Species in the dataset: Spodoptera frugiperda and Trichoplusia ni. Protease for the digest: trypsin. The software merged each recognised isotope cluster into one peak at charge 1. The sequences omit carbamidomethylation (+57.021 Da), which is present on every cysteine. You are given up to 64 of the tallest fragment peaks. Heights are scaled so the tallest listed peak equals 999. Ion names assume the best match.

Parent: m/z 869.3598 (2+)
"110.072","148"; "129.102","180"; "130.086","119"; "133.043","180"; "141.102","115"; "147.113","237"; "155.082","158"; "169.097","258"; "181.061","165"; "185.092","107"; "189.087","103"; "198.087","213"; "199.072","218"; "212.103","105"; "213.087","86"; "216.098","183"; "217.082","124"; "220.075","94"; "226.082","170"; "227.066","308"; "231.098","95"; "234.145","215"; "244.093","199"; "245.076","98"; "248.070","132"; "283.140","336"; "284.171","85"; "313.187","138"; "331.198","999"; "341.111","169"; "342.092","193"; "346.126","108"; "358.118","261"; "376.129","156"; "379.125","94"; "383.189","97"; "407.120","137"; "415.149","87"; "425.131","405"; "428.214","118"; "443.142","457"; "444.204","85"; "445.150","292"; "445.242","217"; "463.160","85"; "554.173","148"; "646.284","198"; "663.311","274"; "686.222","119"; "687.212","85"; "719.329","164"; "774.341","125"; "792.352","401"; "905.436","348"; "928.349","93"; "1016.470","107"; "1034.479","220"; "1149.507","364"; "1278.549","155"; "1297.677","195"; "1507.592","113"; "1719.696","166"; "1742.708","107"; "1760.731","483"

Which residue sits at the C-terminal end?
Lysine, i.e. K.

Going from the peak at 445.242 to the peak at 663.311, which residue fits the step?
Delta = 218.069; match: tryptophan (W) with dioxidation (residue mass 218.069).

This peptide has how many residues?
Residues: 14.

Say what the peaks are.
y1-H2O 129.10 | y1-NH3 130.09 | y1 147.11 | PS internal 185.09 | DT-CO internal 189.09 | DT-H2O internal 199.07 | NP internal 212.10 | TE-H2O internal 213.09 | a2 216.10 | DT internal 217.08 | b2-H2O 226.08 | b2-NH3 227.07 | TE internal 231.10 | y2 234.15 | b2 244.09 | ED internal 245.08 | y3-H2O 313.19 | y3 331.20 | b3-H2O 341.11 | b3-NH3 342.09 | DTE internal 346.13 | y4-NH3 428.21 | b4-NH3 443.14 | y4 445.24 | y5-NH3 646.28 | y5 663.31 | b6-H2O 686.22 | b6-NH3 687.21 | y6-H2O 774.34 | y6 792.35 | y7 905.44 | b8-H2O 928.35 | y8-H2O 1016.47 | y8 1034.48 | y9 1149.51 | y10 1278.55

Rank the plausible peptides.
QDDTEDELEW(+31.99)NPSK
Conf.: 90%
Close rivals: none found

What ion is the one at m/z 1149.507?
m/z 1149.507 is y9: the last 9 residues (DELEWNPSK), charge 1+.

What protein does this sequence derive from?
SFRICE_008262 (SFRICE_008262, A0A2H1VCV7, Spodoptera frugiperda), residues 388 to 401; it is shared, with other genes numbering 1.

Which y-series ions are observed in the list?
y1, y2, y3, y4, y5, y6, y7, y8, y9 and y10.